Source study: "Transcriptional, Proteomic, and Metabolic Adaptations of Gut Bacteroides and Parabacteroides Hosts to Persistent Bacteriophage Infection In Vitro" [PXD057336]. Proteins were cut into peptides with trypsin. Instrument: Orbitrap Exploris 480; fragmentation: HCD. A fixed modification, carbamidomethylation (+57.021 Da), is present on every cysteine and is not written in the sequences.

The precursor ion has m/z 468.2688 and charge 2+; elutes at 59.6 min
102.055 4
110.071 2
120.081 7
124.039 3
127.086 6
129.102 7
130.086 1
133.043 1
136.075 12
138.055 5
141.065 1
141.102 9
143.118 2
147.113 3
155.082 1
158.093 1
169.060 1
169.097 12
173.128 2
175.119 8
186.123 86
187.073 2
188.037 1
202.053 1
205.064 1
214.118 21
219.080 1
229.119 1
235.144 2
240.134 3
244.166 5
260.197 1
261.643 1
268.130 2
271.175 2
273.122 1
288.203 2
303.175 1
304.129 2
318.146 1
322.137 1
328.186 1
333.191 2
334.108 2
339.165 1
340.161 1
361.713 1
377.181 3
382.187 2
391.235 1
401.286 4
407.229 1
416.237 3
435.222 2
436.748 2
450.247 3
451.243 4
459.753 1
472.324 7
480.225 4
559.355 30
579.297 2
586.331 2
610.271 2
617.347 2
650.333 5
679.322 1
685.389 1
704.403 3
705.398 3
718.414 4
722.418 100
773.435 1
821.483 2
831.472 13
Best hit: NVYSALIR, almost certain
PTMs: none
Elemental formula: C42H70N12O12
Matched intensity: 65%
Measured neutral mass: 934.523 Da
Annotation: 722.418 y6+, 186.123 a2+, 559.355 y5+, 214.118 b2+, 136.075 Y immonium, 175.119 y1+, 472.324 y4+, 401.286 y3+, 377.181 b3+, 705.398 y6-NH3+, 704.403 y6-H2O+, 288.203 y2+, 271.175 y2-NH3+, 821.483 y7+, 435.222 int. YSAL, 304.129 int. YSA-H2O, 459.753 precursor-NH3++, 322.137 int. YSA, 361.713 y6++, 158.093 y1-NH3+